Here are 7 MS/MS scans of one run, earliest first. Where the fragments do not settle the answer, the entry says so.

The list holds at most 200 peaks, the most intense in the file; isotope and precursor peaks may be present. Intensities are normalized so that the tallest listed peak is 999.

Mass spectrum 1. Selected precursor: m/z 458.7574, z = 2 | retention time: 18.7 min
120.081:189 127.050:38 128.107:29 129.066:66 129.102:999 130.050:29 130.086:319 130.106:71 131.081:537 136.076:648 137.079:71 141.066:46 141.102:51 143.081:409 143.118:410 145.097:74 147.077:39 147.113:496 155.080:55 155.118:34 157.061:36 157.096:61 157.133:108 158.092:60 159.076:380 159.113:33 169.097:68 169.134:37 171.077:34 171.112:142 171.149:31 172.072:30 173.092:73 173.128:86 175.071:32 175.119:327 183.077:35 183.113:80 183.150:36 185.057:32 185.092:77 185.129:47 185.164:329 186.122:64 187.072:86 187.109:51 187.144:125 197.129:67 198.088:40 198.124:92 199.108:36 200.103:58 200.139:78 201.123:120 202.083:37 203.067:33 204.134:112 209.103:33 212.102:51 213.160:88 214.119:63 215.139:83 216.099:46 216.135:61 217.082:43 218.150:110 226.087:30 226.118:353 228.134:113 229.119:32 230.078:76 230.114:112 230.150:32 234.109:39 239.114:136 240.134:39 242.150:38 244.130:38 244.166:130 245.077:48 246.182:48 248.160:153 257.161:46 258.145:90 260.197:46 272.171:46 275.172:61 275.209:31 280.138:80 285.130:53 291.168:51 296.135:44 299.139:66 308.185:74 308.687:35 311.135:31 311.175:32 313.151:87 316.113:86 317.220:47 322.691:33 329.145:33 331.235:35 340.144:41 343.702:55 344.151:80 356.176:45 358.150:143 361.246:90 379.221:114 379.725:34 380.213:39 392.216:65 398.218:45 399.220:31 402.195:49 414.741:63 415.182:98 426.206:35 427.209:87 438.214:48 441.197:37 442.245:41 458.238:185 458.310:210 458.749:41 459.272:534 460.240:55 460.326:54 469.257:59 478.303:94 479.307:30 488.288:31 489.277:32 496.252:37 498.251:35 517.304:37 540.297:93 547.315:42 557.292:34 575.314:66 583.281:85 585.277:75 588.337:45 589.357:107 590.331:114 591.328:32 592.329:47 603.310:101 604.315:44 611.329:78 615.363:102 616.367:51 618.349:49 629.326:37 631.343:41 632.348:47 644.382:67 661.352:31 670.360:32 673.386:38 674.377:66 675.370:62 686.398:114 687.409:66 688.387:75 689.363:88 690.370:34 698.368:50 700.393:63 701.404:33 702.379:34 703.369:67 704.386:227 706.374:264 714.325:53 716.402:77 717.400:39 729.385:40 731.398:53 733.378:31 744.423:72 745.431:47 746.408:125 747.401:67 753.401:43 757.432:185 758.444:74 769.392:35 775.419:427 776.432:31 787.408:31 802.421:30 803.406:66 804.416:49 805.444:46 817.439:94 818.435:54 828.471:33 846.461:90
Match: SAAAHFLAK at M+1
Estimated probability: 0.99
Lower-ranked matches: -
Modified residues: none
Bonds covered: 8 of 8
Observed mass: 915.500 Da (M+1 peak)
Fragment matches: y1-18 = 129.102; a2 = 131.081; y1 = 147.113; b2 = 159.076; y1-17 = 130.086; imm F = 120.081; y7 = 757.432; y2-17 = 201.123; y6 = 686.398; y7(2+) = 379.221; b3 = 230.114; y2 = 218.150; y5 = 615.363; y4 = 478.303; internal-AAHF = 427.209; internal-AAH = 280.138; y2-18 = 200.139; b6 = 585.277; y5(2+) = 308.185; y1-18 iso1 = 130.106; internal-AAA = 214.119; y8(2+) = 414.741; internal-AHFL = 469.257; y6(2+) = 343.702; y5 iso1 = 616.367; b3-18 = 212.102; b7 = 698.368; b5 = 438.214; b2-18 = 141.066; internal-HFL = 398.218; b8 = 769.392; y3 = 331.235; y5(2+) iso1 = 308.687; y7(2+) iso1 = 379.725; y8 = 828.471; y4 iso1 = 479.307

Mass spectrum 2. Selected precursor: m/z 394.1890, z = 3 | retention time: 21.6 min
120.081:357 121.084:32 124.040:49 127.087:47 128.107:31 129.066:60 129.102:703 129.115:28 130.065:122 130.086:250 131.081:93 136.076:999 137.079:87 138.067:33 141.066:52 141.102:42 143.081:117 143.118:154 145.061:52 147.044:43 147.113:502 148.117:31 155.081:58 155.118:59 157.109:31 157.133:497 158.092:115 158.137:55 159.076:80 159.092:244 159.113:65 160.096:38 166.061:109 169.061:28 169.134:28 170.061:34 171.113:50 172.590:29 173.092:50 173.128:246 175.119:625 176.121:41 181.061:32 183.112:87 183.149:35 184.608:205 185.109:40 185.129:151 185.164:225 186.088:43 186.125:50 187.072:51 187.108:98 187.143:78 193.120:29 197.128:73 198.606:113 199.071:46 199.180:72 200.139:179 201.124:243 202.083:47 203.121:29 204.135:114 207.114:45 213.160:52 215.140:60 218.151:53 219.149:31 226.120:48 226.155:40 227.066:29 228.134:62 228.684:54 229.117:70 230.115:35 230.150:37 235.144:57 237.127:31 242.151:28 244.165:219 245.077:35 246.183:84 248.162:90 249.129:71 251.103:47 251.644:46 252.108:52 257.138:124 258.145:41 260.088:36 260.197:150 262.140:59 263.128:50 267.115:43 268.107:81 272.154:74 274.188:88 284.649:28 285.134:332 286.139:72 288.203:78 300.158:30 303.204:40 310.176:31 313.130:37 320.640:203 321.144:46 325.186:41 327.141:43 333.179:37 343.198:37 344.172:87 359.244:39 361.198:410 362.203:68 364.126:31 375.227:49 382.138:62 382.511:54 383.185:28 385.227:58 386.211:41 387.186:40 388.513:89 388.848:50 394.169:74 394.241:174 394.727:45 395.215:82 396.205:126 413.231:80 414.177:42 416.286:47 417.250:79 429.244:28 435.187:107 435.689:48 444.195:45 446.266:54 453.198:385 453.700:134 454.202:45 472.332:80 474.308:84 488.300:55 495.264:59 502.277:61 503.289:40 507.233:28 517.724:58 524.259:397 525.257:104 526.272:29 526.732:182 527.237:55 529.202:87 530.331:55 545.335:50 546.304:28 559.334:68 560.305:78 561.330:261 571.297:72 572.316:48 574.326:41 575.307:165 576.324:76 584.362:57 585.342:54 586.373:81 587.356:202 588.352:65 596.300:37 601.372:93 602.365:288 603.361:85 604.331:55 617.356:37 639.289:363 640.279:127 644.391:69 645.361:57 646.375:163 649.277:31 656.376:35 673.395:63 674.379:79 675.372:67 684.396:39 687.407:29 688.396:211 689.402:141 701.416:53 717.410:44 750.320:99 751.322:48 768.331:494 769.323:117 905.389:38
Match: KFHEDYWR
Estimated probability: 0.99
Lower-ranked matches: -
Modified residues: none
Bonds covered: 7 of 7
Observed mass: 1179.545 Da
Specificity: one end was not made by the enzyme
Fragment matches: imm Y = 136.076; y1 = 175.119; y5 = 768.331; y2 = 361.198; y3 = 524.259; y6(2+) = 453.198; y4 = 639.289; imm F = 120.081; imm W = 159.092; b5-17(2+) = 320.640; y7(2+) = 526.732; y6(2+) iso1 = 453.700; b3-17 = 396.205; y1-17 = 158.092; b3-17(2+) = 198.606; y5-18 = 750.320; parent-17(3+) = 388.513; internal-FHED = 529.202; imm Y iso1 = 137.079; y2-17 = 344.172; b3 = 413.231; y2 iso1 = 362.203; internal-HED = 382.138; y7-18(2+) = 517.724; y7(2+) iso1 = 527.237; b4-17(2+) = 263.128; parent-17(3+) iso1 = 388.848; y5-18 iso1 = 751.322; b5-17(2+) iso1 = 321.144; y6(2+) iso2 = 454.202; y6-18(2+) = 444.195; internal-FHE = 414.177; y1 iso1 = 176.121; imm W iso1 = 160.096; y6 = 905.389; imm F iso1 = 121.084; internal-HED-18 = 364.126; y1-18 = 157.109; y2-17(2+) = 172.590; imm R = 129.115; y3-17 = 507.233

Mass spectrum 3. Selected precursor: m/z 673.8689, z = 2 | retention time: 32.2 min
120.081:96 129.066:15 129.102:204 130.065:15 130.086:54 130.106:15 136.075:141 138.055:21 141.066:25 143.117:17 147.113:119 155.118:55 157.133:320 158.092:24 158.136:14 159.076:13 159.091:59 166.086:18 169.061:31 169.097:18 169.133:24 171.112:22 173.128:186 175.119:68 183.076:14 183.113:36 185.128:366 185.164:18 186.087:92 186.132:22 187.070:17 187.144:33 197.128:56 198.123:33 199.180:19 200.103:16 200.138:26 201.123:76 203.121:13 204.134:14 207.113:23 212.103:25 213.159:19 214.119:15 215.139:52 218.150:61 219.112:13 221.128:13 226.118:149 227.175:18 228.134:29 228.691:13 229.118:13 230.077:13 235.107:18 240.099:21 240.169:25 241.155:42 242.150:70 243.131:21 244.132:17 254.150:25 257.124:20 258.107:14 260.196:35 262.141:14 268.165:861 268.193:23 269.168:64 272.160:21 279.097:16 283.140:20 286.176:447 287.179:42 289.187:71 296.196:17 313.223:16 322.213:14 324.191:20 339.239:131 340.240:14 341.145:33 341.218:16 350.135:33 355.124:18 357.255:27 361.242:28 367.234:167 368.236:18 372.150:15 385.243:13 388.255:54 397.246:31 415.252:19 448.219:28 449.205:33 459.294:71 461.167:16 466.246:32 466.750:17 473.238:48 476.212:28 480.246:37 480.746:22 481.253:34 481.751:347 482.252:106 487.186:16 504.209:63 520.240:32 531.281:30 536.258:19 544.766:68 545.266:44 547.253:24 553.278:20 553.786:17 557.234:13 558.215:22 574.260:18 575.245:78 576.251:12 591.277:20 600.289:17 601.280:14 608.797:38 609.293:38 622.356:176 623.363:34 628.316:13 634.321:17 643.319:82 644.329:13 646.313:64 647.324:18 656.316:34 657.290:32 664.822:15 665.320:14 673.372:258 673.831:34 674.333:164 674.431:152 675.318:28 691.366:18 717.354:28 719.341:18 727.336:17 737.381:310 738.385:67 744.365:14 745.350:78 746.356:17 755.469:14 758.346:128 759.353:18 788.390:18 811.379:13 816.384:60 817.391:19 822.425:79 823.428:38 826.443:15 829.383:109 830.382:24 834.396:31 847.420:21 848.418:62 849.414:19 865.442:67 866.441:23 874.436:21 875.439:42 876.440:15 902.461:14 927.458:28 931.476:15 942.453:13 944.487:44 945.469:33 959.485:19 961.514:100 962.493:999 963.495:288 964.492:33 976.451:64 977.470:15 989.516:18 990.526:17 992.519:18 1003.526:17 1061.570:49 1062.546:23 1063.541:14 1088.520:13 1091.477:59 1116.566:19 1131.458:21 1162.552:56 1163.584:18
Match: ALTVPQN(deam)YAVAAK
Estimated probability: 0.99
Lower-ranked matches: -
Modified residues: deamidation on N7
Bonds covered: 11 of 12
Observed mass: 1345.723 Da
Fragment matches: y9 = 962.493; b3-18 = 268.165; b3 = 286.176; b2 = 185.128; y9(2+) = 481.751; a2 = 157.133; y7 = 737.381; y9 iso1 = 963.495; y1-18 = 129.102; y6 = 622.356; b4-18 = 367.234; internal-PQ = 226.118; imm Y = 136.075; y1 = 147.113; y9(2+) iso1 = 482.252; internal-PQN(deam)YA = 575.245; y2-17 = 201.123; y3 = 289.187; y5 = 459.294; internal-AVA = 242.150; y7 iso1 = 738.385; y8 = 865.442; b3-18 iso1 = 269.168; internal-PQN(deam)Y = 504.209; y8-17 = 848.418; y2 = 218.150; internal-VP = 197.128; y1-17 = 130.086; y4 = 388.255; internal-LT = 215.139; y10 = 1061.570; y9-17(2+) = 473.238; b3 iso1 = 287.179; y6 iso1 = 623.363; internal-N(deam)YAV = 449.205; y9 iso2 = 964.492; internal-N(deam)YA = 350.135; internal-PQ-28 = 198.123; y9-17 = 945.469; internal-LT-28 = 187.144; internal-PQN(deam) = 341.145; y10(2+) = 531.281; y2-18 = 200.138; internal-VP-28 = 169.133; y8 iso1 = 866.441; internal-YA-28 = 207.113; b2 iso1 = 186.132; internal-AV = 171.112; y3-17 = 272.160; y8-17 iso1 = 849.414; b9 = 959.485; b4-18 iso1 = 368.236; internal-YA = 235.107; internal-AV-28 = 143.117; internal-N(deam)Y = 279.097; y1-18 iso1 = 130.106; a2 iso1 = 158.136; b4 = 385.243; b9-17 = 942.453; internal-PQN(deam)YA iso1 = 576.251

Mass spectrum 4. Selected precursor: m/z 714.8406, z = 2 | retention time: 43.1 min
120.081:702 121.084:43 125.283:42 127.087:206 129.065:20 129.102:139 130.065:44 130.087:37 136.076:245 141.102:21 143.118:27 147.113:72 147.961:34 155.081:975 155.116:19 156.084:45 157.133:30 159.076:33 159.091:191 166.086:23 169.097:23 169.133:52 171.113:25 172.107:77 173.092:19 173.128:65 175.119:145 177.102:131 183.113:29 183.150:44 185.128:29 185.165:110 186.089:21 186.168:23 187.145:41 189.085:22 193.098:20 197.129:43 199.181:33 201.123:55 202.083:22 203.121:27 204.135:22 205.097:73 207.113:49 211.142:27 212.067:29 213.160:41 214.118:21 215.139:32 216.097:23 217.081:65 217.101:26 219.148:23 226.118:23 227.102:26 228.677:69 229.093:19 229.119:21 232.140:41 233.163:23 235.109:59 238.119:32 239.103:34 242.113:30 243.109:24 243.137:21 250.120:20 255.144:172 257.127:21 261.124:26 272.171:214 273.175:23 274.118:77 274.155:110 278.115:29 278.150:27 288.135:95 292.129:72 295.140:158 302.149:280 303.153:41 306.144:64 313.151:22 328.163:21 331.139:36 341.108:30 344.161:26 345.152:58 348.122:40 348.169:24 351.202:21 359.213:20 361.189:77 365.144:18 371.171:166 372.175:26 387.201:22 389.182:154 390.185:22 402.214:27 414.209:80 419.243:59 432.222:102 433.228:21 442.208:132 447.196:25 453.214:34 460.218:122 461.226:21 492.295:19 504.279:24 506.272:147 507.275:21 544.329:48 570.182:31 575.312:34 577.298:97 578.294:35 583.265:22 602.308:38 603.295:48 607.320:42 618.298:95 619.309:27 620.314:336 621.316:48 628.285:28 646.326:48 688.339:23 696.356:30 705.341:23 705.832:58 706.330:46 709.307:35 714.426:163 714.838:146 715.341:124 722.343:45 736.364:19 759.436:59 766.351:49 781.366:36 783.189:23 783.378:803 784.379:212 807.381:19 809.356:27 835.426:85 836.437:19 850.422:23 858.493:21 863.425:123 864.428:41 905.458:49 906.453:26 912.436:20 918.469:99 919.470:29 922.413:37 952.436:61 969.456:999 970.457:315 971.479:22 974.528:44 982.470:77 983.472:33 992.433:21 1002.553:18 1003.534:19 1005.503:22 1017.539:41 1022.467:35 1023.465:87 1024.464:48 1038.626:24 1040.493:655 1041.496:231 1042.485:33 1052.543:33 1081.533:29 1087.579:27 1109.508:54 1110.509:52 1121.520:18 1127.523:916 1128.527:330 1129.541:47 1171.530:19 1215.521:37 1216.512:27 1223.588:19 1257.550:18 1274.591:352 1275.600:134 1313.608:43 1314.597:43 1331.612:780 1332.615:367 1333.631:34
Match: PGFSAWYNSFPR
Estimated probability: 0.99
Lower-ranked matches: -
Modified residues: none
Bonds covered: 11 of 11
Observed mass: 1427.667 Da
Fragment matches: y7 = 969.456; b2 = 155.081; y9 = 1127.523; y6 = 783.378; y11 = 1331.612; imm F = 120.081; y8 = 1040.493; y11 iso1 = 1332.615; y10 = 1274.591; y5 = 620.314; y9 iso1 = 1128.527; y7 iso1 = 970.457; b3 = 302.149; imm Y = 136.076; y8 iso1 = 1041.496; y2 = 272.171; y6 iso1 = 784.379; a2 = 127.087; imm W = 159.091; y2-17 = 255.144; b4-18 = 371.171; b4 = 389.182; y4 = 506.272; parent(2+) = 714.838; y1 = 175.119; y10 iso1 = 1275.600; b5-18 = 442.208; internal-GF-28 = 177.102; parent(2+) iso1 = 715.341; b5 = 460.218; a3 = 274.155; a5 = 432.222; internal-FSA-18 = 288.135; y8-17 = 1023.465; a4 = 361.189; internal-GFS-18 = 274.118; internal-GF = 205.097; internal-GFS = 292.129; internal-FSA = 306.144; y7-17 = 952.436; internal-FS = 235.109; y3 = 419.243; parent-18(2+) = 705.832; internal-SAW = 345.152; y9-18 = 1109.508; y9-18 iso1 = 1110.509; internal-FS-28 = 207.113; y6-17 = 766.351; y8-17 iso1 = 1024.464; y5 iso1 = 621.316; parent-18(2+) iso1 = 706.330; b2 iso1 = 156.084; y11-18 = 1313.608; imm F iso1 = 121.084; b3 iso1 = 303.153; y5-18 = 602.308; a7 = 781.366; internal-SA = 159.076; internal-YN = 278.115; b6-18 = 628.285; y3-17 = 402.214; b7 = 809.356; b4-18 iso1 = 372.175; y2 iso1 = 273.175; b4 iso1 = 390.185; internal-NS = 202.083; b5 iso1 = 461.226; b9-18 = 992.433; a5 iso1 = 433.228; y4 iso1 = 507.275; internal-YN-28 = 250.120; internal-YNS = 365.144

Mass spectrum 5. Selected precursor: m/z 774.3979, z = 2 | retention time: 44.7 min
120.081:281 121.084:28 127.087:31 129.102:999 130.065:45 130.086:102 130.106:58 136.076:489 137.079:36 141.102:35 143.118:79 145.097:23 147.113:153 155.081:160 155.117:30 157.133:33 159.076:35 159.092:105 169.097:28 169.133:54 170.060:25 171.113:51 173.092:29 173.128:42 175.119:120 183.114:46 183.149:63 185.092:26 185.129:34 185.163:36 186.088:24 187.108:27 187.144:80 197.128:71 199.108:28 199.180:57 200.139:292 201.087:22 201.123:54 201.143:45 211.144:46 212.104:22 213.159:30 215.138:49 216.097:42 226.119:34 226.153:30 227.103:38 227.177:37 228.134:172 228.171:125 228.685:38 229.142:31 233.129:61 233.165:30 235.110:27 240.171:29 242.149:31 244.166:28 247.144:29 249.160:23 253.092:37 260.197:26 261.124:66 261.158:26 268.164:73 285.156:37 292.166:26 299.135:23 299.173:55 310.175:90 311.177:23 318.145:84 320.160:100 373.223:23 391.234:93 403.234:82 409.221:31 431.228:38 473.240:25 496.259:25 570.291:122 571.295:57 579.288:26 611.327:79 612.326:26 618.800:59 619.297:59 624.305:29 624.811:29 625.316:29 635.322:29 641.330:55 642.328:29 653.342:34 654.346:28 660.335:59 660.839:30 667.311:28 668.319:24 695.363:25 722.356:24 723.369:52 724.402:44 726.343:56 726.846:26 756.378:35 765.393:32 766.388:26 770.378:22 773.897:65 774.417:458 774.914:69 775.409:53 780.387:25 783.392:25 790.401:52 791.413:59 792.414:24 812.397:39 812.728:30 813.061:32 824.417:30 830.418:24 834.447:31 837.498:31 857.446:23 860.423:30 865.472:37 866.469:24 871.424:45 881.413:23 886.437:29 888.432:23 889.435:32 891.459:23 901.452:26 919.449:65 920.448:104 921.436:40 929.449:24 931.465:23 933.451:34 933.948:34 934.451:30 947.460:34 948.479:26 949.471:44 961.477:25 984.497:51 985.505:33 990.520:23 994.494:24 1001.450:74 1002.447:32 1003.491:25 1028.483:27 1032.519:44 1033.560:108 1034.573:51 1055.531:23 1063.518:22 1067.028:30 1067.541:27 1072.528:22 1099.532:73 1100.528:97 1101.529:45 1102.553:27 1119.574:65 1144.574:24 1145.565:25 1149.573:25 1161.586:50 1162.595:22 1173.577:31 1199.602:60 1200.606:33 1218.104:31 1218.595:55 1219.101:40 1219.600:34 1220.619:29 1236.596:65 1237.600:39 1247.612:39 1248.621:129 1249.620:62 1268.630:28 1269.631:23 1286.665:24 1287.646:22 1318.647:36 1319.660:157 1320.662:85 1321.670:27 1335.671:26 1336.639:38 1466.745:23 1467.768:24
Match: NIASQIEHMIAYR at M+2
Estimated probability: 0.80
Lower-ranked matches: anything else (prob. 0.20)
Observed mass: 1546.781 Da (M+2 peak)
Fragment matches: imm Y = 136.076; a2 = 200.139; b2 = 228.134; y11 iso1 = 1319.660; y10 iso1 = 1248.621; y1 = 175.119; y7 iso1 = 920.448; y11 iso2 = 1320.662; y7 = 919.449; b10-18 = 1119.574; y10 iso2 = 1249.620; b3 = 299.173; y6 = 790.401; a2 iso1 = 201.143; y8 = 1032.519; y10 = 1247.612; y11 = 1318.647; imm Y iso1 = 137.079; b7 = 756.378; y5 = 653.342; y3 = 409.221; y10(2+) iso2 = 625.316; y10(2+) = 624.305; y10(2+) iso1 = 624.811; y5 iso1 = 654.346; y11 iso3 = 1321.670; b5-18 = 496.259

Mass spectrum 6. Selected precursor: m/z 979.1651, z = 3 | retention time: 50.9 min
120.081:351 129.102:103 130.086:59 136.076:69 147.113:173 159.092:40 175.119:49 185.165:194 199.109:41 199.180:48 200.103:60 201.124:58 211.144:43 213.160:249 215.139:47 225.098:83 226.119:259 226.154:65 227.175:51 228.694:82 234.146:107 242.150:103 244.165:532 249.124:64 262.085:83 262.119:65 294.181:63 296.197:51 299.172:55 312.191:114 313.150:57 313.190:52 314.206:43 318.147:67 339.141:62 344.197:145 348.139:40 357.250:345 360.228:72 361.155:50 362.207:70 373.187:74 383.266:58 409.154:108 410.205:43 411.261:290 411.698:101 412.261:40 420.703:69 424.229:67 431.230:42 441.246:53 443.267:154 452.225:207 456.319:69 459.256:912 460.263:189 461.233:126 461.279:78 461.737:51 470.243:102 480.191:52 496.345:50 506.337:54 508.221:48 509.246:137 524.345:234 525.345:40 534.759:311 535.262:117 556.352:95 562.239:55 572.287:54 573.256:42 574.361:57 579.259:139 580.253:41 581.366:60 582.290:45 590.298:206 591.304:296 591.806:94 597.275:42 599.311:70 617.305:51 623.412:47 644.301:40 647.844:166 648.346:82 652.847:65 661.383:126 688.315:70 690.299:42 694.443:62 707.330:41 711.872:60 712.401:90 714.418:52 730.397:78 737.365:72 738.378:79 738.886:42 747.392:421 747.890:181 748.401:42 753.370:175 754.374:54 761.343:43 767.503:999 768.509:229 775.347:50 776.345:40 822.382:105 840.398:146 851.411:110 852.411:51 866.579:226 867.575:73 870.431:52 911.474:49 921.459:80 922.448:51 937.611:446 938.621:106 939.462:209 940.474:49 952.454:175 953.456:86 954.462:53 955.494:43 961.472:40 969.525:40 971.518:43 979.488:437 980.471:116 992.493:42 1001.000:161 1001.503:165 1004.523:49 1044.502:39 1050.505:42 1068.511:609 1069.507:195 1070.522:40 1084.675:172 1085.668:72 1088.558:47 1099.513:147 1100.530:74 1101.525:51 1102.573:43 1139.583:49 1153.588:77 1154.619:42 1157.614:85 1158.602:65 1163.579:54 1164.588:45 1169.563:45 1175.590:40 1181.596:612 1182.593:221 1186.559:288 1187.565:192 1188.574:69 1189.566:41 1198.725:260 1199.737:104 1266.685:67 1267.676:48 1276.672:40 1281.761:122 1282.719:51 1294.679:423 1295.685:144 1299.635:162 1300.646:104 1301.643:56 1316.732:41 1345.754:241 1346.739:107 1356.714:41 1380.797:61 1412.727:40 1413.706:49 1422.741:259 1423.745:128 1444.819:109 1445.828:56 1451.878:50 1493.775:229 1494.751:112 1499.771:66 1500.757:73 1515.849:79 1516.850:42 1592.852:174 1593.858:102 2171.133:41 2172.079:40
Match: VIFTLSSPSPQFMSLLSFTNFMPQSK at M+1
Estimated probability: 0.99
Lower-ranked matches: -
Modified residues: none
Bonds covered: 19 of 25
Observed mass: 2934.473 Da (M+1 peak)
Fragment matches: y4 = 459.256; imm F = 120.081; y5 iso1 = 591.304; y10 = 1186.559; b2 = 213.160; y5 = 590.298; a2 = 185.165; y10 iso1 = 1187.565; y4 iso1 = 460.263; y8 = 952.454; y1 = 147.113; y11 = 1299.635; b4-18 = 443.267; y9 = 1099.513; y3-18 = 344.197; b6 = 661.383; y7 = 851.411; y2 = 234.146; y11 iso1 = 1300.646; y1-18 = 129.102; b5-18 = 556.352; y8 iso1 = 953.456; b11 = 1157.614; b4 = 461.279; internal-PQF = 373.187; y6 = 737.365; b3 = 360.228; internal-PSPQFM = 688.315; y3 = 362.207; y10 iso2 = 1188.574; y13 = 1499.771; y1-17 = 130.086; internal-SPQ = 313.150; b5 = 574.361; y11 iso2 = 1301.643; y5-18 = 572.287; y8 iso2 = 954.462; y4-18 = 441.246; internal-SLL-18 = 296.197; y7 iso1 = 852.411; internal-PSPQ = 410.205; internal-SLL = 314.206; y12 = 1412.727

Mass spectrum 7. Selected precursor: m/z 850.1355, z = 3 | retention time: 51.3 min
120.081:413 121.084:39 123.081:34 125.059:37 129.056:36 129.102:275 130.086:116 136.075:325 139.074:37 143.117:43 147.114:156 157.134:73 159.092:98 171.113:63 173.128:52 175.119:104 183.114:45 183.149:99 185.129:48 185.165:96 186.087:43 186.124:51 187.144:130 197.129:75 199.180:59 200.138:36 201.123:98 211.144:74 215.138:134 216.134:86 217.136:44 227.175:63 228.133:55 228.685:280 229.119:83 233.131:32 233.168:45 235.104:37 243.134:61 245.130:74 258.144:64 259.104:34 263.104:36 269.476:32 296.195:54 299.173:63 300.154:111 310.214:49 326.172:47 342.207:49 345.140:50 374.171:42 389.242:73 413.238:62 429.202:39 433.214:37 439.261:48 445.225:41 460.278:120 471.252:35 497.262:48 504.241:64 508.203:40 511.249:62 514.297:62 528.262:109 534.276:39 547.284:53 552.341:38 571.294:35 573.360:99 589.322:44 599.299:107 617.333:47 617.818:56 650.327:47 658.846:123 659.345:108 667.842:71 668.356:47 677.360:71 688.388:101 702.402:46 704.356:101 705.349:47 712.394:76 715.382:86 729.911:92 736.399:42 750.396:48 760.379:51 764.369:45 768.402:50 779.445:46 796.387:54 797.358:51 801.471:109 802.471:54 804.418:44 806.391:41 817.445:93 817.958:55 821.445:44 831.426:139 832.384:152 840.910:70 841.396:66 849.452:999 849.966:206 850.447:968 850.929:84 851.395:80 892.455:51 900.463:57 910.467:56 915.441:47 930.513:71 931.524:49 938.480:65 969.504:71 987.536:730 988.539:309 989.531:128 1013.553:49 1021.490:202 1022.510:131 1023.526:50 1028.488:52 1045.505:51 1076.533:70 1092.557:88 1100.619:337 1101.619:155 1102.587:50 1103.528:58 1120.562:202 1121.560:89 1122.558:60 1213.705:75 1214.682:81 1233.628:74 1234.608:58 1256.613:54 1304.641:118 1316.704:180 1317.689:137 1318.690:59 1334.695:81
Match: SKLNAYSQEVLTILGEIDLALEK at M+1
Estimated probability: 0.99
Lower-ranked matches: -
Modified residues: none
Bonds covered: 17 of 22
Observed mass: 2547.385 Da (M+1 peak)
Fragment matches: y9 = 987.536; y10 = 1100.619; imm Y = 136.075; y9 iso1 = 988.539; y1-18 = 129.102; b10 = 1120.562; b9 = 1021.490; y1 = 147.114; y10 iso1 = 1101.619; internal-LT = 215.138; internal-LT-28 = 187.144; b12-18(2+) = 658.846; y4 = 460.278; y1-17 = 130.086; internal-LGE = 300.154; y7 = 801.471; b12-18(2+) iso1 = 659.345; y6 = 688.388; y5 = 573.360; internal-EV-28 = 201.123; b10 iso1 = 1121.560; b13-18(2+) = 715.382; b2 = 216.134; internal-EV = 229.119; b12 = 1334.695; internal-LT-18 = 197.129; y11 = 1213.705; internal-LA-28 = 157.134; y3 = 389.242; y8 = 930.513; b6 = 677.360; y2-18 = 258.144; internal-LNA = 299.173; internal-LG = 171.113; internal-IL = 227.175; internal-ILGE = 413.238; b9(2+) = 511.249; b5 = 514.297; internal-EI = 243.134; b10 iso2 = 1122.558; internal-IL-28 = 199.180; b10-17 = 1103.528; internal-LN = 228.133; y7 iso1 = 802.471; b8 = 892.455; internal-SQE = 345.140; y8 iso1 = 931.524; internal-LA = 185.129; b11(2+) = 617.333; internal-LG-28 = 143.117; internal-NA = 186.087; internal-YSQE = 508.203; internal-LN-28 = 200.138

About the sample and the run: Enzyme used for proteolysis: trypsin. Spectra were recorded on Q Exactive HF using HCD fragmentation.